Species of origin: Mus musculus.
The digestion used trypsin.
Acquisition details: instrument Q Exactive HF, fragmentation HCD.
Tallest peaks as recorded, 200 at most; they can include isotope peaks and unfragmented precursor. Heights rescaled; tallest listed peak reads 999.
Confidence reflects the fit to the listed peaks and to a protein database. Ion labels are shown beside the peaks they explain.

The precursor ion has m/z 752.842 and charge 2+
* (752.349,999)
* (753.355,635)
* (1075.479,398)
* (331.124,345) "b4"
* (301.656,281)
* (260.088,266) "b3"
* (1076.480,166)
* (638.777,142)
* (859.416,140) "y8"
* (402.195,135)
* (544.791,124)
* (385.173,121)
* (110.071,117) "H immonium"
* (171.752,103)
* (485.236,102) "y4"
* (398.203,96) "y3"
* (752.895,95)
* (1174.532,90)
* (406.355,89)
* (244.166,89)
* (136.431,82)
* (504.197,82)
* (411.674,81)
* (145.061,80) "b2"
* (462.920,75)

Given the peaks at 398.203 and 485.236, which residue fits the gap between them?
Spacing 87.033 -> serine (S), residue mass 87.032.

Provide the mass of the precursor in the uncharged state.
Mass (neutral) 1503.669 Da, computed as (m/z − 1.00728) × 2.

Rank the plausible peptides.
GSDAVSETSSVSHIE [high, 99%]

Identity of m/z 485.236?
m/z 485.236 is assigned as y4, that is, the last 4 residues (SHIE), charge 1+.

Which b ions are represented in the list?
b2, b3 and b4.

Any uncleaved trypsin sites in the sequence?
Zero.